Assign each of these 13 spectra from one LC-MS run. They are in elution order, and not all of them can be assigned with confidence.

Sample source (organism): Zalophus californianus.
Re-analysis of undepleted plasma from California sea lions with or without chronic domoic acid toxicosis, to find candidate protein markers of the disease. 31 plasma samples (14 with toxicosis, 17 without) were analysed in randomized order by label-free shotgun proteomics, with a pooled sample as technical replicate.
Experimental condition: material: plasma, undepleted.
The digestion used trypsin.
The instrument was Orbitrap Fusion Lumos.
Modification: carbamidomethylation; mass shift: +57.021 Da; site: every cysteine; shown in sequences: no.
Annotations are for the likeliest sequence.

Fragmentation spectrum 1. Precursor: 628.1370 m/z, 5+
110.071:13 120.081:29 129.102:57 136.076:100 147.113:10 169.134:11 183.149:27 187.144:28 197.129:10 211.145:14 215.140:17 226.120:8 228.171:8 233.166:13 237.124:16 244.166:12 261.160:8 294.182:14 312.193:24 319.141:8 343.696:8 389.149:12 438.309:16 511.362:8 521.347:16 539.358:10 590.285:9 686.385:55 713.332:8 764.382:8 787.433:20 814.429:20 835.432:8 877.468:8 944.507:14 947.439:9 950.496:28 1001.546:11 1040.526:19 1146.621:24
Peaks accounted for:
- 110.071: immonium H
- 120.081: immonium F
- 129.102: y1-H2O
- 136.076: immonium Y
- 147.113: y1
- 169.134: VP-CO internal
- 187.144: IT-CO internal
- 197.129: VP internal
- 211.145: b2-NH3
- 215.140: IT internal
- 226.120: PQ internal
- 228.171: b2
- 233.166: FL-CO internal
- 261.160: FL internal
- 294.182: PIT-H2O internal
- 312.193: PIT internal
- 319.141: NGF internal
- 343.696: y6++
- 438.309: b4
- 511.362: a5
- 521.347: b5-H2O
- 539.358: b5
- 590.285: PITYD internal
- 686.385: y6
- 787.433: y7
- 814.429: y14++
- 944.507: y16++
- 950.496: y8
- 1146.621: y10
Suggested sequence: KVPITYDNGFLFIHTDKPVYTPQQSVK via the M+1 peak
Confidence in the match: fairly high, 85%
Runners-up: other (very low, 15%)
Share of listed intensity explained: 81%
Bond coverage: 10 of 26
Protein's organism: Zalophus californianus

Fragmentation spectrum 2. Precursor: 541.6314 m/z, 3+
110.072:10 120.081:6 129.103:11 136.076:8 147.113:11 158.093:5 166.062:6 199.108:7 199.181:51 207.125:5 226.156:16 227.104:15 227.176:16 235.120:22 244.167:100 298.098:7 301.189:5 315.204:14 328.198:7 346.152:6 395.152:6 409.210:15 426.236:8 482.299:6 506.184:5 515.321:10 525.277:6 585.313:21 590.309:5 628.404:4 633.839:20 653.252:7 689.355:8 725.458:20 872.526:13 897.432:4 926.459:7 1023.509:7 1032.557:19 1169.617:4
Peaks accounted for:
- 110.072: immonium H
- 120.081: immonium F
- 129.103: y1-H2O
- 147.113: y1
- 199.108: EP-CO internal
- 199.181: a2
- 207.125: PH-CO internal
- 226.156: y2-H2O
- 227.104: EP internal
- 227.176: b2
- 235.120: PH internal
- 244.167: y2
- 298.098: HC internal
- 315.204: y3
- 395.152: PHC internal
- 482.299: PLSLA internal
- 515.321: y5
- 585.313: y10++
- 628.404: y6
- 633.839: y11++
- 689.355: y12-H2O++
- 725.458: y7
- 872.526: y8
- 897.432: b7
- 1032.557: y9
- 1169.617: y10
Suggested sequence: LLEPHCFPLSLAPK via the M+1 peak
Confidence in the match: high, 99%
Share of listed intensity explained: 81%
Bond coverage: 11 of 13
Protein's organism: Zalophus californianus

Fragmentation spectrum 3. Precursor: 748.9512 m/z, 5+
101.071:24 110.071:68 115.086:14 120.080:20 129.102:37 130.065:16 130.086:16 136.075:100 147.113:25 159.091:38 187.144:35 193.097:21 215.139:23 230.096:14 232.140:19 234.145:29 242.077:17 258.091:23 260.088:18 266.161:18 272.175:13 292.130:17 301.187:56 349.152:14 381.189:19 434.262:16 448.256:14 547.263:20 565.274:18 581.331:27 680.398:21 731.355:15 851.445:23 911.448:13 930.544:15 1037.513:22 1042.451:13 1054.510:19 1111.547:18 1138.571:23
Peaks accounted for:
- 101.071: immonium Q
- 110.071: immonium H
- 120.080: immonium F
- 129.102: y1-H2O
- 130.086: y1-NH3
- 136.075: immonium Y
- 147.113: y1
- 159.091: immonium W
- 230.096: PC-CO internal
- 234.145: y2
- 258.091: PC internal
- 266.161: b2
- 292.130: YQ internal
- 349.152: GYQ internal
- 381.189: b3
- 434.262: y4
- 547.263: b5-H2O
- 565.274: b5
- 581.331: y5
- 680.398: y6
- 930.544: y8
- 1042.451: b9
- 1054.510: y19++
Suggested sequence: HKDPSPCYGYQWLSAEHEEADHTAHLVFSLSK via the M+1 peak
Confidence in the match: fairly high, 90%
Share of listed intensity explained: 63%
Bond coverage: 11 of 31
Protein's organism: Zalophus californianus

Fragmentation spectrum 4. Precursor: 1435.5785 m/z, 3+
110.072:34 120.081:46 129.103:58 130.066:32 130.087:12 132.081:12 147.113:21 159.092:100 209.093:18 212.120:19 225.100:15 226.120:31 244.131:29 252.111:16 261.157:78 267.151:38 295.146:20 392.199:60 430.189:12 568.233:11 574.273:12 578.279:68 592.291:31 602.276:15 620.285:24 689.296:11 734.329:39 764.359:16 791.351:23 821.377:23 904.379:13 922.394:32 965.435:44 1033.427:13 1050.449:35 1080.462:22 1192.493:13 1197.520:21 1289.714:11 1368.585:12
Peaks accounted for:
- 110.072: immonium H
- 120.081: immonium F
- 129.103: y1-H2O
- 130.087: y1-NH3
- 147.113: y1
- 159.092: immonium W
- 225.100: SH internal
- 244.131: y2-NH3
- 252.111: HN internal
- 261.157: y2
- 267.151: a2
- 295.146: b2
- 392.199: y3
- 430.189: GWW internal
- 578.279: y4
- 592.291: a5
- 602.276: b5-H2O
- 620.285: b5
- 734.329: b6
- 764.359: y5
- 791.351: b7
- 821.377: y6
- 904.379: b8-H2O
- 922.394: b8
- 965.435: y8
- 1033.427: b9-NH3
- 1050.449: b9
- 1080.462: y9
- 1197.520: b10
- 1368.585: b12-NH3
Suggested sequence: FFTSHNGMQFSTWDNDNDKYEGNCAEQDGSGWWMNK via the M+1 peak
Confidence in the match: medium, 65%
Runners-up: FFTSHNGMQFSTWDN[Deamidated]DNDKYEGNCAEQDGSGWWMNK (very low, 5%); FFTSHNGMQFSTWDNDN[Deamidated]DKYEGNCAEQDGSGWWMNK (very low, 5%); FFTSHNGMQFSTWDNDNDKYEGN[Deamidated]CAEQDGSGWWMNK (very low, 5%); other (very low, 20%)
Deamidation and a 13C precursor both add about 1 Da.
Protein's organism: Zalophus californianus

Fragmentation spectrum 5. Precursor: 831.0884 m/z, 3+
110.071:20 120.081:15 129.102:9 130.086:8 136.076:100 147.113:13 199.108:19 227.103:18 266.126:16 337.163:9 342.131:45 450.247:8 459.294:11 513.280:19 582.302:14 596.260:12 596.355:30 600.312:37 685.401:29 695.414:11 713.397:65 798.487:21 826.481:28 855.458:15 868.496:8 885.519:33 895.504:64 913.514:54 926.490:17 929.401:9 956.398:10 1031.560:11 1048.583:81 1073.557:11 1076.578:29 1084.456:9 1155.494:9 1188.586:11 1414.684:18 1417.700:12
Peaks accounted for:
- 110.071: immonium H
- 120.081: immonium F
- 129.102: y1-H2O
- 130.086: y1-NH3
- 136.076: immonium Y
- 147.113: y1
- 199.108: PE-CO internal
- 227.103: PE internal
- 266.126: HQ internal
- 337.163: HQA internal
- 342.131: PED internal
- 450.247: HQAL internal
- 459.294: y4
- 513.280: b4
- 582.302: b5-H2O
- 596.355: y5
- 600.312: b5
- 685.401: a6
- 713.397: b6
- 798.487: a7
- 826.481: b7
- 855.458: y7
- 885.519: a8
- 895.504: b8-H2O
- 913.514: b8
- 926.490: y8
- 1048.583: a9
- 1073.557: y9
- 1076.578: b9
- 1188.586: y10
- 1414.684: y12
- 1417.700: b12
Suggested sequence: RNLESLLSYPEDFACVHQALK via the M+1 peak
Confidence in the match: high, 99%
Share of listed intensity explained: 92%
Bond coverage: 13 of 20
Protein's organism: Zalophus californianus

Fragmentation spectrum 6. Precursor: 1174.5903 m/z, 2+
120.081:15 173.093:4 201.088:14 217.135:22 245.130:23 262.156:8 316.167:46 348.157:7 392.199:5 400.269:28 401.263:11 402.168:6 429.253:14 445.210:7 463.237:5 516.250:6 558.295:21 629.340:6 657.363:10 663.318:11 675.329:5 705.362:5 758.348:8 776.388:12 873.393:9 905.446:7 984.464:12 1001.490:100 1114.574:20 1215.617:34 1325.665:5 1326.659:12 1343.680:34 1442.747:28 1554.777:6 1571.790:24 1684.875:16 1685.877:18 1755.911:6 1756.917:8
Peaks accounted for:
- 120.081: immonium F
- 173.093: a2
- 201.088: b2
- 217.135: FP-CO internal
- 245.130: FP internal
- 316.167: PFA internal
- 348.157: b3
- 392.199: FPF internal
- 400.269: y3
- 429.253: PFAL internal
- 445.210: b4
- 463.237: FPFA internal
- 558.295: PFALE internal
- 657.363: PFALEV internal
- 663.318: b6
- 675.329: y5
- 905.446: b8
- 984.464: y8-NH3
- 1001.490: y8
- 1114.574: y9
- 1215.617: y10
- 1325.665: y11-H2O
- 1326.659: y11-NH3
- 1343.680: y11
- 1442.747: y12
- 1554.777: b14-NH3
- 1684.875: y14
- 1685.877: y14 M+1
- 1755.911: y15
- 1756.917: y15 M+1
Suggested sequence: AEFPFALEVQTLPQTCDRPK via the M+1 peak
Confidence in the match: high, 99%
Share of listed intensity explained: 85%
Bond coverage: 12 of 19
Protein's organism: Zalophus californianus

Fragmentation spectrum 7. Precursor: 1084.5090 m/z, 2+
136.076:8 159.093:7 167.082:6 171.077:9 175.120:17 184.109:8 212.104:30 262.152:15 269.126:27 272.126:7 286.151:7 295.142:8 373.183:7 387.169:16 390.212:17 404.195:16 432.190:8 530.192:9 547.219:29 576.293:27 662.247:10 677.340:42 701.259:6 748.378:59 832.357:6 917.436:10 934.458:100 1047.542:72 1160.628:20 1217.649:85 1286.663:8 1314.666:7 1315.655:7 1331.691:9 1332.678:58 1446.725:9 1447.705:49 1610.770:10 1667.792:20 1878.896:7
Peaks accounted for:
- 136.076: immonium Y
- 159.093: immonium W
- 171.077: b2-H2O
- 175.120: y1
- 184.109: PN-CO internal
- 212.104: PN internal
- 262.152: y2
- 269.126: PNG internal
- 272.126: b3-H2O
- 373.183: y3-NH3
- 390.212: y3
- 432.190: PNGY internal
- 547.219: PNGYD internal
- 576.293: y4
- 662.247: PNGYDN[Deamidated] internal
- 677.340: y5
- 748.378: y6
- 917.436: y7-NH3
- 934.458: y7
- 1047.542: y8
- 1160.628: y9
- 1217.649: y10
- 1314.666: y11-H2O
- 1315.655: y11-NH3
- 1332.678: y11
- 1447.705: y12
- 1610.770: y13
- 1667.792: y14
- 1878.896: y16
Suggested sequence: TSTPNGYDN[Deamidated]GIIWATWQSR
Confidence in the match: high, 99%
Mass error: +3.0 ppm
Share of listed intensity explained: 89%
Bond coverage: 15 of 18
Protein's organism: Zalophus californianus

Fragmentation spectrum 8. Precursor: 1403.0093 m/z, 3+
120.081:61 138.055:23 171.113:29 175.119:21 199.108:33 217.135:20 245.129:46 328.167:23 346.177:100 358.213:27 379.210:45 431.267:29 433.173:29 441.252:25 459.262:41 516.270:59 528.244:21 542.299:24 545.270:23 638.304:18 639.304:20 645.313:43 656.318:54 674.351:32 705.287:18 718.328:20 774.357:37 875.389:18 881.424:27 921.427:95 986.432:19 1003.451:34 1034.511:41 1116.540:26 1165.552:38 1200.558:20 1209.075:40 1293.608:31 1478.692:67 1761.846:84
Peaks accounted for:
- 120.081: immonium F
- 171.113: a2
- 175.119: y1
- 199.108: b2
- 217.135: PF-CO internal
- 245.129: PF internal
- 328.167: b3-H2O
- 346.177: b3
- 358.213: PFI internal
- 379.210: y3
- 431.267: a4
- 433.173: PGYD internal
- 441.252: b4-H2O
- 459.262: b4
- 516.270: y4
- 528.244: PGTSGQ internal
- 542.299: b5-H2O
- 638.304: y10-H2O++
- 645.313: y5
- 674.351: b6
- 774.357: y6
- 881.424: y15++
- 921.427: y7
- 1034.511: y8
- 1165.552: y9
- 1200.558: y22-NH3++
- 1209.075: y22++
- 1293.608: y10
- 1478.692: y12
- 1761.846: y15
Suggested sequence: TPFITNPGYDTGNGIQLPGTSGQQPSVGQQMIFEEHGFR via the M+1 peak
Confidence in the match: fairly high, 85%
Runners-up: other (very low, 15%)
Share of listed intensity explained: 83%
Bond coverage: 16 of 38
Protein's organism: Zalophus californianus

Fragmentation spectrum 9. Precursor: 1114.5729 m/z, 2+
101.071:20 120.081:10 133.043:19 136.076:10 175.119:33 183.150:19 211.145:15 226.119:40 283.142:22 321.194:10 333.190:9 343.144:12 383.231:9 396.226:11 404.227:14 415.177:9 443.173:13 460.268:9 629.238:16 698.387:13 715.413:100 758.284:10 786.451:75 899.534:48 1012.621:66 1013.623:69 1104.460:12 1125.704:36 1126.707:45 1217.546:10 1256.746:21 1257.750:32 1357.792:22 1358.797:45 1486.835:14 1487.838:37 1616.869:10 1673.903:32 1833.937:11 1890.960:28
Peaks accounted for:
- 101.071: immonium Q
- 133.043: immonium C(cam)
- 175.119: y1
- 183.150: a2
- 211.145: b2
- 226.119: PQ internal
- 283.142: PQG internal
- 321.194: b3-H2O
- 333.190: y3
- 383.231: LAPT internal
- 396.226: b4
- 404.227: y4
- 443.173: PQGC internal
- 629.238: PQGCGE internal
- 698.387: y7-NH3
- 715.413: y7
- 786.451: y8
- 899.534: y9
- 1012.621: y10
- 1013.623: y10 M+1
- 1125.704: y11
- 1126.707: y11 M+1
- 1256.746: y12
- 1257.750: y12 M+1
- 1357.792: y13
- 1486.835: y14
Suggested sequence: LPQGCGEQ[Deamidated]TMILLAPTLAASR
Confidence in the match: high, 98%
Mass error: -1.3 ppm
Share of listed intensity explained: 76%
Bond coverage: 13 of 20
Protein's organism: Zalophus californianus

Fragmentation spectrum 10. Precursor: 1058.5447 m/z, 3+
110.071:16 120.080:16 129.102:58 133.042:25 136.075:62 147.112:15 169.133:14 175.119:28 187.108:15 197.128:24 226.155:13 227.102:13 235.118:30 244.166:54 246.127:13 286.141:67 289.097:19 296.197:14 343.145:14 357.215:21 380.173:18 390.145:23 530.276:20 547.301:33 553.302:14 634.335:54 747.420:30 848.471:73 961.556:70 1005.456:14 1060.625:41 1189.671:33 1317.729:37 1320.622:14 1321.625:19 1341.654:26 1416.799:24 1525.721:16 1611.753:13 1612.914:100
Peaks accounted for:
- 120.080: immonium F
- 133.042: immonium C(cam)
- 169.133: PV-CO internal
- 175.119: y1
- 197.128: PV internal
- 226.155: KP internal
- 286.141: b3
- 289.097: CQ internal
- 296.197: PVV internal
- 390.145: TQC internal
- 530.276: y4-NH3
- 547.301: y4
- 553.302: PVVQE internal
- 634.335: y5
- 747.420: y6
- 848.471: y7
- 961.556: y8
- 1060.625: y9
- 1189.671: y10
- 1317.729: y11
- 1416.799: y12
- 1612.914: y14
Suggested sequence: LGDVECQQTQCLKPVVQEVLTISPFQR via the M+1 peak
Confidence in the match: fairly high, 90%
Share of listed intensity explained: 64%
Bond coverage: 12 of 26
Protein's organism: Zalophus californianus

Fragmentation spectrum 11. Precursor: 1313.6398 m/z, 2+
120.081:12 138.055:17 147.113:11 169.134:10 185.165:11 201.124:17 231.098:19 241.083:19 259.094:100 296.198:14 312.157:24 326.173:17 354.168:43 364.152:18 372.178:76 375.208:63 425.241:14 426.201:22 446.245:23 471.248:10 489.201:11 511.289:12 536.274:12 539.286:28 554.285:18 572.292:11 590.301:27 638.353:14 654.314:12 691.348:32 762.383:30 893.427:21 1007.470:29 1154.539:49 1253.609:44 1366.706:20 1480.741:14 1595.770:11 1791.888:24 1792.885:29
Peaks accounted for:
- 120.081: immonium F
- 147.113: y1
- 201.124: VT internal
- 231.098: a2
- 241.083: b2-H2O
- 259.094: b2
- 312.157: DPV internal
- 354.168: b3-H2O
- 364.152: TFD internal
- 372.178: b3
- 375.208: y3
- 426.201: PVDN internal
- 446.245: y4
- 471.248: b4
- 539.286: PVDNI internal
- 554.285: b5-H2O
- 572.292: b5
- 590.301: y6
- 638.353: PVDNIV internal
- 691.348: y7
- 762.383: y8
- 893.427: y9
- 1007.470: y10
- 1154.539: y11
- 1253.609: y12
- 1480.741: y14
- 1595.770: y15
- 1791.888: y17
- 1792.885: y17 M+1
Suggested sequence: EELVTFDPVDNIVFNMATGSAPMK via the M+1 peak
Confidence in the match: high, 99%
Share of listed intensity explained: 85%
Bond coverage: 17 of 23
Protein's organism: Zalophus californianus

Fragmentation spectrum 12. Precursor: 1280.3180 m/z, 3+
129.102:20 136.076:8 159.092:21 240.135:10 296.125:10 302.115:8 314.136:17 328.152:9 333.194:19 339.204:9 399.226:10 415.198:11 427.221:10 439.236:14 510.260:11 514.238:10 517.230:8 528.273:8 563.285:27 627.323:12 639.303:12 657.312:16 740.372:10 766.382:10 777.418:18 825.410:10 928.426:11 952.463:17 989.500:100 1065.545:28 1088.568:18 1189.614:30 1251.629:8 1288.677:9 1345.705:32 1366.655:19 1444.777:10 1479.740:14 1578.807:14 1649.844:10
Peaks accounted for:
- 129.102: y1-H2O
- 136.076: immonium Y
- 159.092: immonium W
- 296.125: PDT-H2O internal
- 302.115: WD internal
- 314.136: PDT internal
- 328.152: PET internal
- 333.194: y2
- 399.226: DLVA internal
- 415.198: IWD internal
- 427.221: PDTI internal
- 439.236: b3
- 528.273: PDTIT internal
- 563.285: y4
- 657.312: PDTITE internal
- 740.372: b11++
- 766.382: b6
- 777.418: y6
- 952.463: b7
- 989.500: y8
- 1065.545: b8
- 1088.568: y9
- 1189.614: y10
- 1251.629: b9
- 1288.677: y11
- 1345.705: y12
- 1366.655: b10
- 1444.777: y13
- 1479.740: b11
- 1578.807: b12
- 1649.844: b13
Suggested sequence: KYFPETWIWDLVAVDSSGVAEVGVTVPDTITEWK via the M+1 peak
Confidence in the match: high, 99%
Share of listed intensity explained: 86%
Bond coverage: 18 of 33
Protein's organism: Zalophus californianus

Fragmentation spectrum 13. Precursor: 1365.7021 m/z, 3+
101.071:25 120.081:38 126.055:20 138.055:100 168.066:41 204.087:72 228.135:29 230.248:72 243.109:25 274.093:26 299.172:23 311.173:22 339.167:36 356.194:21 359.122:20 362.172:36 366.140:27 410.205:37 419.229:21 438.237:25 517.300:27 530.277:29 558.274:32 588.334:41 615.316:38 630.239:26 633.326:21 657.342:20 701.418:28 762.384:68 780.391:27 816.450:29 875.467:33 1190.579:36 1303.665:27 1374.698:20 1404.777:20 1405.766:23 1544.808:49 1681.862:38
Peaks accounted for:
- 101.071: immonium Q
- 120.081: immonium F
- 228.135: GGL internal
- 243.109: QGG internal
- 356.194: QGGL internal
- 359.122: DEN internal
- 419.229: TAFV internal
- 517.300: y4
- 530.277: y9++
- 558.274: b6
- 588.334: y5
- 657.342: b7
- 701.418: y6
- 816.450: y7
- 1190.579: y10
- 1303.665: y11
- 1374.698: y12
- 1404.777: y26++
- 1544.808: y14
- 1681.862: y15
Suggested sequence: AMQGGLVGDDENVALTAFVVIALQHGLAIMQDDIAEQLK via the M+1 peak
Confidence in the match: medium, 80%
Runners-up: AMQGGLVGDDEN[Deamidated]VALTAFVVIALQHGLAIMQDDIAEQLK (very low, 5%)
Deamidation and a 13C precursor both add about 1 Da.
Protein's organism: Zalophus californianus